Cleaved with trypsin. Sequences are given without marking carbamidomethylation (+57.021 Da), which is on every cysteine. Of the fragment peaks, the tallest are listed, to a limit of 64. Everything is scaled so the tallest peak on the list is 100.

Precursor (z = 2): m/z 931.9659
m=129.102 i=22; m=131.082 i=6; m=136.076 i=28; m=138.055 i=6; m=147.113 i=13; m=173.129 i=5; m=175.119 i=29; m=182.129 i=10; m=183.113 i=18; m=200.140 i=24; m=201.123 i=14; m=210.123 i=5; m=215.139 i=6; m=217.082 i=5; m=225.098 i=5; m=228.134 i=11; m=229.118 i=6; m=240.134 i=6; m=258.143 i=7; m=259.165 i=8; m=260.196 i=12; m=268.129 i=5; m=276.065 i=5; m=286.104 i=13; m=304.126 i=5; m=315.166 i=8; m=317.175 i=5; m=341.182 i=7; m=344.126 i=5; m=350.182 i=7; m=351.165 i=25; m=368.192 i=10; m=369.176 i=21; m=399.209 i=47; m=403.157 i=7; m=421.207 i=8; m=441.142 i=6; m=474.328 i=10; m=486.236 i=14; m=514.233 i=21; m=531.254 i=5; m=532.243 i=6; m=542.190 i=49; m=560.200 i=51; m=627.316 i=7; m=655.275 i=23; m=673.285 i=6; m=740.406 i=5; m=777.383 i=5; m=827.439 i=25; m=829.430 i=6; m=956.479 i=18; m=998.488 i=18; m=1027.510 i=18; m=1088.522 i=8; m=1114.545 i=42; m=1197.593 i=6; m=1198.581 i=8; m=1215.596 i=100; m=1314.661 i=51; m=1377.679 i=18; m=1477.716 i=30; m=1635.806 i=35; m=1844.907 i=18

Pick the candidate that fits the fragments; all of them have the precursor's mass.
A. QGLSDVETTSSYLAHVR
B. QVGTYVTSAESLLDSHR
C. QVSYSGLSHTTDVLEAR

Answer: B
Counting the matched b and y ions gives 2 for A, 14 for B and 4 for C.

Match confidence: 0.99
Peak assignments:
* 175.119 = y1
* 399.209 = y3
* 514.233 = y4
* 627.316 = y5
* 740.406 = y6
* 827.439 = y7
* 956.479 = y8
* 1027.510 = y9
* 1114.545 = y10
* 1215.596 = y11
* 1314.661 = y12
* 1477.716 = y13
* 1635.806 = y15
* 228.134 = b2
* 1197.593 = y11-18
* 1198.581 = y11-17
* 210.123 = b2-18
* 268.129 = b3-17
* 368.192 = b4-18
* 369.176 = b4-17
* 531.254 = b5-18
* 532.243 = b5-17
* 200.140 = a2
* 173.129 = internal VT-28
* 183.113 = internal VT-18
* 201.123 = internal VT
* 217.082 = internal ES
* 225.098 = internal SH
* 229.118 = internal LD
* 240.134 = internal VGT-18
* 258.143 = internal VGT
* 421.207 = internal VGTY
* 136.076 = immonium Y